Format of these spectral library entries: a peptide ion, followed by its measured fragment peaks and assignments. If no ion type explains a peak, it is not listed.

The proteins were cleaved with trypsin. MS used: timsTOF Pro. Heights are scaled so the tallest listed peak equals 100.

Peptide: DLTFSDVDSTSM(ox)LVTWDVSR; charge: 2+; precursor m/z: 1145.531
459.223[2%] [b4-18]|476.245[20%] [y4]|546.251[2%] [b5-18]|661.282[6%] [b6-18]|662.323[22%] [y5]
679.291[5%] [b6]|750.365[3%] [a7]|760.349[3%] [b7-18]|763.371[46%] [y6]|778.363[8%] [b7]
862.439[17%] [y7]|893.392[3%] [b8]|975.519[7%] [y8]|1063.450[1%] [b10-18]|1081.462[3%] [b10]
1168.495[2%] [b11]|1209.600[7%] [y10]|1397.680[3%] [y12]|1527.687[4%] [b14]|1960.880[3%] [y17]
2061.957[10%] [y18]|2290.046[100%] [parent]
Confidence: very high

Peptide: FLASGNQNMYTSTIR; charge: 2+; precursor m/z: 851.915
261.156[12%] [b2]|332.192[9%] [b3]|389.249[4%] [y3]|476.255[5%] [b5]|476.279[22%] [y4]
573.265[9%] [b6-17]|577.327[52%] [y5]|590.292[10%] [b6]|686.318[12%] [y12^2+]|700.341[5%] [b7-18]
701.323[7%] [b7-17]|718.349[7%] [b7]|722.371[4%] [y6-18]|740.390[55%] [y6]|815.364[5%] [b8-17]
832.386[5%] [b8]|854.401[7%] [y7-17]|871.436[22%] [y7]|945.409[10%] [b9-18]|963.429[5%] [b9]
985.474[37%] [y8]|1113.526[19%] [y9]|1227.576[19%] [y10]|1284.601[9%] [y11]|1371.623[14%] [y12]
1425.644[21%] [y13-17]|1442.666[42%] [y13]|1702.815[100%] [parent]
Confidence: very high